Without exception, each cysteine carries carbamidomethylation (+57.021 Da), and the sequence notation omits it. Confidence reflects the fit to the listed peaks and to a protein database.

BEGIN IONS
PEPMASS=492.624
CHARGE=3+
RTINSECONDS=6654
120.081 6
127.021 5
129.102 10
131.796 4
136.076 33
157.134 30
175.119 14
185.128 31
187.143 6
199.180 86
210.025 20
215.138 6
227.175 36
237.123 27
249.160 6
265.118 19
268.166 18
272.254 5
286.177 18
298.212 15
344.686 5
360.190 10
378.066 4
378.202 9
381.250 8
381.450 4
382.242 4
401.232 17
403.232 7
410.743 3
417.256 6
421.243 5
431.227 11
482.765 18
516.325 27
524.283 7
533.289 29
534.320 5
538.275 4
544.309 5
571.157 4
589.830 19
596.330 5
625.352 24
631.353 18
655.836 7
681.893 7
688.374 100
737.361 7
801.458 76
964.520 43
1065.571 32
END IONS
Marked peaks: {"y1": 175.119, "y3": 417.256, "y4": 516.325, "y5": 631.353, "y6": 688.374, "y6++": 344.686, "y7": 801.458, "y7++": 401.232, "y8": 964.520, "y8++": 482.765, "y9": 1065.571, "y9++": 533.289, "y10++": 589.830, "y11++": 625.352, "y12++": 681.893, "b2": 227.175, "b3": 298.212, "y9-H2O++": 524.283, "a2": 199.180, "int(LA-CO)": 157.134, "int(LA)": 185.128, "int(LT-CO)": 187.143, "int(LT)": 215.138, "int(TY-CO)": 237.123, "int(TY)": 265.118, "int(ALT-H2O)": 268.166, "int(ALT)": 286.177, "int(LTY-H2O)": 360.190, "int(LTY)": 378.202, "imm Y": 136.076}
Peptide: LLALTYLGDVNKR (0.99)
Elemental formula: C67H114N18O19; Theoretical neutral mass: 1474.8508 Da; Observed mass: 1474.850 Da

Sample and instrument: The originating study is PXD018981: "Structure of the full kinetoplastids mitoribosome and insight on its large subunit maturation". Species in the dataset: Leishmania tarentolae and Trypanosoma cruzi cruzi. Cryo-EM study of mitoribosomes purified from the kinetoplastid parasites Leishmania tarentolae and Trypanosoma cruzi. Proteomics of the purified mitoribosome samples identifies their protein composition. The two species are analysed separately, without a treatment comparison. The protein sample was treated with trypsin for digestion. MS instrument: Q Exactive.